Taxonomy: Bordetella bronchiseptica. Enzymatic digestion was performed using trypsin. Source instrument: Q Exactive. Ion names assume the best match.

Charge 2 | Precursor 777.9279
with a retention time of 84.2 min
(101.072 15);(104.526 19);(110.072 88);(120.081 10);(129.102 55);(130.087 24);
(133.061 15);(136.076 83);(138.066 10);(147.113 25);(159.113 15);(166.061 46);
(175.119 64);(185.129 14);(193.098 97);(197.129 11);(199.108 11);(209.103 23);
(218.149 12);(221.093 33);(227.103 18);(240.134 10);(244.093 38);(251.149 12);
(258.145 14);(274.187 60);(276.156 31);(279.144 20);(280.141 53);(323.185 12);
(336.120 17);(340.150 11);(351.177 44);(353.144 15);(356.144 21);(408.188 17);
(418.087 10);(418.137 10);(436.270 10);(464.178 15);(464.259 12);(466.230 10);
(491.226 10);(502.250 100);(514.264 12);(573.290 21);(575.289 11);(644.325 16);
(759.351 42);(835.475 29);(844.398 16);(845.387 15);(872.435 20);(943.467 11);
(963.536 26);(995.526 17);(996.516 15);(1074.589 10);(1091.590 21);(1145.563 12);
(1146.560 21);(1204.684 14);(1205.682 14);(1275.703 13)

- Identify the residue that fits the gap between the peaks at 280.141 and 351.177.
  The gap equals 71.036 and corresponds to alanine (A), which has a residue mass of 71.037.

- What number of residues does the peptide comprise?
  It contains 15 residues.

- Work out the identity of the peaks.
  101.072 is immonium Q; 110.072 is immonium H; 175.119 is y1; 274.187 is y2; 280.141 is b3; 351.177 is b4; 464.259 is b5; 575.289 is b6-NH3; 835.475 is y7; 963.536 is y9; 1091.590 is y10; 1204.684 is y11; 1205.682 is y11 iso1; 1275.703 is y12

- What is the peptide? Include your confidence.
  AAHALQGAPHVIDVR, almost certain

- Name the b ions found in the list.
  b3, b4 and b5.

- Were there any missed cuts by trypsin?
  Zero.